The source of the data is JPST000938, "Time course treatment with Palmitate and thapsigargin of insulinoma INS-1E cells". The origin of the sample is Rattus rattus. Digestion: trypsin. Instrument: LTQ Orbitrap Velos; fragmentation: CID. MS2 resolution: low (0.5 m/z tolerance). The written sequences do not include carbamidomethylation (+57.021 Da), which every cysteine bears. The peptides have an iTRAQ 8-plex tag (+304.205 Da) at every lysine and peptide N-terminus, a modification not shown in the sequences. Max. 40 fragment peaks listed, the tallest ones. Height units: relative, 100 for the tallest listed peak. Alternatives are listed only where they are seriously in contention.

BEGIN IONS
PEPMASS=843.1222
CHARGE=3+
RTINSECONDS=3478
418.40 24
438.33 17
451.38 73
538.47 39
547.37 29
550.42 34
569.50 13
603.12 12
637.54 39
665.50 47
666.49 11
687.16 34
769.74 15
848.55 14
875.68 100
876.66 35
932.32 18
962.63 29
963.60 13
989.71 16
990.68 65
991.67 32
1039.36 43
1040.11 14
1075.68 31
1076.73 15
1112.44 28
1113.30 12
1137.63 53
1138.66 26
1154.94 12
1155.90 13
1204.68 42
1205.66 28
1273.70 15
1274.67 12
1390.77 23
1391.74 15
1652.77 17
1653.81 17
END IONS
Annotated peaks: 451.38: y1 +K, 550.42: y2 +V, 665.50: y3 +D, 438.33: y5^2+ +PI, 990.68: y6 +D, 1137.63: y7 +M[+15.9949], 569.50: y7^2+, 418.40: b1 +L, 547.37: b2 +E, 848.55: b5 +GPF, 962.63: b6 +N, 1075.68: b7 +I, 538.47: b7^2+, 1204.68: b8 +E, 603.12: b8^2+, 1390.77: b10 +SV, 769.74: b11^2+ +M[+15.9949], 1652.77: b12 +D, 932.32: b14^2+ +PI, 989.71: b15^2+ +D, 1039.36: b16^2+ +V, 1273.70: b9-H2O, 637.54: b9-H2O^2+, 687.16: b10-H2O^2+, 875.68: y5 or b13^2+, 666.49: y3 isotope, 963.60: b6 isotope, 991.67: y6 isotope, 1076.73: b7 isotope, 1138.66: y7 isotope, 1205.66: b8 isotope, 1274.67: b9-H2O isotope, 1391.74: b10 isotope, 1653.81: b12 isotope
Hits:
1. LEGPFNIESVM[+15.9949]DPIDVK (confidence 99%)
Theoretical neutral mass: 2526.3501 Da | Precursor error: -2.1 ppm | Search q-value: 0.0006